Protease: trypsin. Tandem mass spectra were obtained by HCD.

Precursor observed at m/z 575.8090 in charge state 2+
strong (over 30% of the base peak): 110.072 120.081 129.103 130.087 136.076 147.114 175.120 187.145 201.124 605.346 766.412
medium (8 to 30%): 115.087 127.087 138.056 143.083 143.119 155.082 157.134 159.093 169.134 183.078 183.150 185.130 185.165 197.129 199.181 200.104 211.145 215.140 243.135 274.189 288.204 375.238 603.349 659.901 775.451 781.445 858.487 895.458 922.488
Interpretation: AALEYLDSLR
Match confidence: 0.99
Modified residues: none | Molecular formula: C51H83N13O17 | Monoisotopic mass: 1149.6030 Da | Cleavages seen: 7 of 9 | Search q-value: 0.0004 | Observed mass: 1149.603 Da
Assigned peaks: 115.087 is a2; 136.076 is immonium Y; 143.083 is b2; 175.120 is y1; 288.204 is y2; 375.238 is y3; 603.349 is y5; 766.412 is y6; 895.458 is y7